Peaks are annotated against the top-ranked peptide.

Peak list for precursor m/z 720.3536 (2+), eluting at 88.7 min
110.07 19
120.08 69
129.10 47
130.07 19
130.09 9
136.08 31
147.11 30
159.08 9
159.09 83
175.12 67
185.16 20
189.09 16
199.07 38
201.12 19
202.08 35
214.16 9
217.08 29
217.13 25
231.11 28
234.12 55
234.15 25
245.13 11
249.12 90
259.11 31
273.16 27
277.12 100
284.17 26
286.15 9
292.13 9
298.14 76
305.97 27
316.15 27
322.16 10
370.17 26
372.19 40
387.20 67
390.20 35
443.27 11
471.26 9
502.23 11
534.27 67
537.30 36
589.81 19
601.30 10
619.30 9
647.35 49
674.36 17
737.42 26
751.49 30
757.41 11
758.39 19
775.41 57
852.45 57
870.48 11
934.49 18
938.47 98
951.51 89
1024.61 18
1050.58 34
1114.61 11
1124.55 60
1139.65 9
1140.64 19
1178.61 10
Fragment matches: 175.12 (y1 +R); 387.20 (y3 +PD); 534.27 (y4 +F); 647.35 (y5 +I); 775.41 (y6 +Q); 938.47 (y7 +Y); 1124.55 (y8 +W); 217.08 (b2 +DT); 316.15 (b3 +V); 502.23 (b4 +W); 370.17 (y3-NH3); 758.39 (y6-NH3); 199.07 (b2-H2O); 298.14 (b3-H2O); 189.09 (a2); 201.12 (internal-TV); 217.13 (internal-FP-CO); 245.13 (internal-FP); 286.15 (internal-VW); 292.13 (internal-YQ); 120.08 (imm F); 136.08 (imm Y); 159.09 (imm W)
Peptide: DTVWYQIFPDR [near certain]
Modifications: none
Elemental formula: C68H94N16O19
Theoretical neutral mass: 1438.6881 Da
Intensity explained: 46%
Backbone bonds with an ion: 8 of 10
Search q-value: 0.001
Taxon: Clostridioides difficile
Measured neutral mass: 1438.693 Da
Order taken from the database: D1-T2, P9-D10
Another precursor seems to contribute: EFLVVDTVGFVSK, 2+, precursor 720.39. Ions: 147.11 (y1); 234.15 (y2); 277.12 (b2); 390.20 (b3); 537.30 (y5); 737.42 (y7); 852.45 (y8); 951.51 (y9); 1050.58 (y10)

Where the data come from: This sample is of Clostridioides difficile 630 origin. Sample conditions: strain: 630; material: spores; extract: total spore proteins, urea 8 M. Protease: trypsin. Tandem mass spectra were obtained on Q Exactive HF by means of HCD fragmentation.